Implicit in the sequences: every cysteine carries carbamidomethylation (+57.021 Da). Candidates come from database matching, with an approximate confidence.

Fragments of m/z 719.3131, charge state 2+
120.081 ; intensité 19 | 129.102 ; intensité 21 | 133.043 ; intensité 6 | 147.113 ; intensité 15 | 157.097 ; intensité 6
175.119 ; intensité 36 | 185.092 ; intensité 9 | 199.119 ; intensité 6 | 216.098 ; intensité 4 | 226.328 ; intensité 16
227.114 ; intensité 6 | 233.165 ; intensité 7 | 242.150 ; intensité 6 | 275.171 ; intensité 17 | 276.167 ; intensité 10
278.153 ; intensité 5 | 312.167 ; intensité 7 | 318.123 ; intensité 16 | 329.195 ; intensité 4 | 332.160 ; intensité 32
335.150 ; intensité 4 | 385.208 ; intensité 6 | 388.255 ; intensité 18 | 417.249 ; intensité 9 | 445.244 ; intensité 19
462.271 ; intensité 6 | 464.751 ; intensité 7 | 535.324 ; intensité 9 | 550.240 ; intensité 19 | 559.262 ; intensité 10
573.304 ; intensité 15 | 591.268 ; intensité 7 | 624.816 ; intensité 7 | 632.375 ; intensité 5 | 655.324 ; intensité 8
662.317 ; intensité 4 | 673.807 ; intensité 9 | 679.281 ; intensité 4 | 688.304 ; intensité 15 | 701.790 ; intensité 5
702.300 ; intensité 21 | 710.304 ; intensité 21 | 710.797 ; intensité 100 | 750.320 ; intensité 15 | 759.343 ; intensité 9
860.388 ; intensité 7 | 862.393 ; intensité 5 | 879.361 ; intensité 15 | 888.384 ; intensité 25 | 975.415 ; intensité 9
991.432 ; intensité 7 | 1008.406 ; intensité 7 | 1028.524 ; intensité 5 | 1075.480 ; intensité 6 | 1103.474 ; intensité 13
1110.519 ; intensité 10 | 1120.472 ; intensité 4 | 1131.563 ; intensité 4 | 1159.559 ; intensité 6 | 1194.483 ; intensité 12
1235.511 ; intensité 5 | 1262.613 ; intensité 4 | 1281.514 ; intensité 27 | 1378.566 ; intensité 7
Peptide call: RSWEEAESQCR
Est. probability: 0.99
Calculated mass: 1436.6103 Da; Intensity explained: 50%; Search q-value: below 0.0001; Source protein: Brevican core protein (Bcan, P55068); Residues whose order the peaks leave open: none
Fragment assignments: 710.797 = precursor-NH3++ | 175.119 = y1 | 1281.514 = y10 | 888.384 = b7 | 710.304 = precursor-H2O++ | 550.240 = y4 | 318.123 = y2-NH3 | 688.304 = b5 | 750.320 = y6 | 879.361 = y7 | 1103.474 = b9 | 1194.483 = y9 | 559.262 = b4 | 975.415 = b8 | 759.343 = b6 | 1008.406 = y8 | 860.388 = a7 | 1075.480 = a9 | 133.043 = immonium C(cam) | 227.114 = b2-NH3 | 679.281 = y5 | 216.098 = internal SQ | 335.150 = y2

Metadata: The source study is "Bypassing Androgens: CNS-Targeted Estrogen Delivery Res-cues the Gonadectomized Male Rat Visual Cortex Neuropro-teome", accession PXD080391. Organism: Rattus norvegicus. The peptides come from proteins digested with trypsin. Acquisition was done on Orbitrap Exploris 480.